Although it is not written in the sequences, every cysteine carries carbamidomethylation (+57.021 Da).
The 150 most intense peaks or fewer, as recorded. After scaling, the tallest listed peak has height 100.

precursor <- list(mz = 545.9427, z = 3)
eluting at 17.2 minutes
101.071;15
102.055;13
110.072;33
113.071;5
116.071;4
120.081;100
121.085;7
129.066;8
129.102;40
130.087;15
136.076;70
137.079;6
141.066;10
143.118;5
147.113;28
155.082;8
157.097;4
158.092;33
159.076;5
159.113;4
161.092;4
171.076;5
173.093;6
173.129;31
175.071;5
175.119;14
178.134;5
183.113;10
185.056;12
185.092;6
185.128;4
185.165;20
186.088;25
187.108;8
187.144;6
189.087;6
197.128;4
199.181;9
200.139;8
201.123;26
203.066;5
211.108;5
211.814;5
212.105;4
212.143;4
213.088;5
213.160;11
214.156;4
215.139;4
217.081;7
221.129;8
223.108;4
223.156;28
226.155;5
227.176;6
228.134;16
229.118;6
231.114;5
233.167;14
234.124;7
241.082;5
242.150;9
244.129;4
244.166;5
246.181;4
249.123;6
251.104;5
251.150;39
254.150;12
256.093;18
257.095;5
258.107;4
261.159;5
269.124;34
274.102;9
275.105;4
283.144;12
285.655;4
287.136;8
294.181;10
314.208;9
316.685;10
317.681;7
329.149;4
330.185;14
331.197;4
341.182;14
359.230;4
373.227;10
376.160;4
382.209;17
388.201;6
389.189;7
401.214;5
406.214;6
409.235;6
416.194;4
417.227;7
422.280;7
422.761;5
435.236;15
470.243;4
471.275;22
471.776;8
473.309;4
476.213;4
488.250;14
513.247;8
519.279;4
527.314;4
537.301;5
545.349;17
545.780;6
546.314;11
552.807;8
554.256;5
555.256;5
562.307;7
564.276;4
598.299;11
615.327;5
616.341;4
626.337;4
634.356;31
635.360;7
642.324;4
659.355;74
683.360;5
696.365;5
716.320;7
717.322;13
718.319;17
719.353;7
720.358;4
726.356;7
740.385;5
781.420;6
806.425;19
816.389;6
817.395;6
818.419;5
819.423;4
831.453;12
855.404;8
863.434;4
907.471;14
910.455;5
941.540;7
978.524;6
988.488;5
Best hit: HLPSYQEFPDKFK - 99%
Mods: none; Formula: C78H110N18O21; Share of listed intensity explained: 35%; Bond coverage: 10 of 12; From protein: Uncharacterized protein YMR315W (YMR315W, Q04869); Residues: 19-31; Taxon: Saccharomyces cerevisiae; Order taken from the database: H1-L2, P3-S4
Fragment matches:
- immonium Q, 101.071
- immonium E, 102.055
- immonium H, 110.072
- immonium F, 120.081
- immonium F+i, 121.085
- y1-H2O, 129.102
- y1-NH3, 130.087
- immonium Y, 136.076
- immonium Y+i, 137.079
- y1, 147.113
- a2, 223.156
- b2, 251.150
- y2, 294.181
- y5²⁺, 317.681
- PDK internal, 341.182
- y6-H2O²⁺, 382.209
- b4-H2O, 417.227
- y3, 422.280
- b4, 435.236
- PSYQ internal, 476.213
- FPDK internal, 488.250
- y4, 537.301
- b5, 598.299
- y5-H2O, 616.341
- y5, 634.356
- y5+i, 635.360
- b6, 726.356
- y6, 781.420
- b7, 855.404

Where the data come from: In terms of species, the sample is from Saccharomyces cerevisiae. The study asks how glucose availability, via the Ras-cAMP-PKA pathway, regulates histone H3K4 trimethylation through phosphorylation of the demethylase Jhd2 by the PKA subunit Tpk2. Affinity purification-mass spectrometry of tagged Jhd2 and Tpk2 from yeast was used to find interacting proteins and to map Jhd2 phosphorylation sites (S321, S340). Recorded for this sample: material: affinity-purified protein complexes from cell lysate; medium: YPD rich medium; time: grown to OD600 1.0; extract: anti-FLAG or IgG bead affinity purification, on-bead trypsin digest. Digestion enzyme: trypsin. Which instrument and fragmentation? Q Exactive HF and HCD.